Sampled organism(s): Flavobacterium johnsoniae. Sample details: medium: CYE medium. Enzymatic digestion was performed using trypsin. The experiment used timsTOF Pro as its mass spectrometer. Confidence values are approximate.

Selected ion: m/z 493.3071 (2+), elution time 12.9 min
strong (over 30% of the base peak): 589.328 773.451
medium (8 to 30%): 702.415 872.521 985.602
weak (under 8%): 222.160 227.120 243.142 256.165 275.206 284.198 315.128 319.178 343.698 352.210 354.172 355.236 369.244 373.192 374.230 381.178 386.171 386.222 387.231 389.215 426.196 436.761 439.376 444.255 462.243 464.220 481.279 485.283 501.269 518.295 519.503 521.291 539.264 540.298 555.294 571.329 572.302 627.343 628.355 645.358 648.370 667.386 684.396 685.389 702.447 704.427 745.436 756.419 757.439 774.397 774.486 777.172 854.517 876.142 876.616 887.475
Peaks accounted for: 256.165 (int(ALA)); 275.206 (y2); 284.198 (b3); 315.128 (int(AEN)); 355.236 (int(VALA)); 387.231 (y7^2); 436.761 (y8^2); 501.269 (y4-NH3); 518.295 (y4); 571.329 (y5-H2O); 572.302 (y5-NH3); 589.328 (y5); 684.396 (y6-H2O); 685.389 (y6-NH3); 702.415 (y6); 756.419 (y7-NH3); 773.451 (y7); 854.517 (y8-H2O); 872.521 (y8); 985.602 (prec)
Putative IDs:
1. IVALAENKK [0.99]
Elemental formula: C44H80N12O13
Calculated mass: 984.5968 Da
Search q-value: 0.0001
Protein match: CarboxypepD_reg-like domain-containing protein (SAMN05444388_11198, A0A1M5TEN5)
Residues: 76-84
Species: Flavobacterium johnsoniae
Observed mass: 984.600 Da
Stretches of unproven order: E6-N7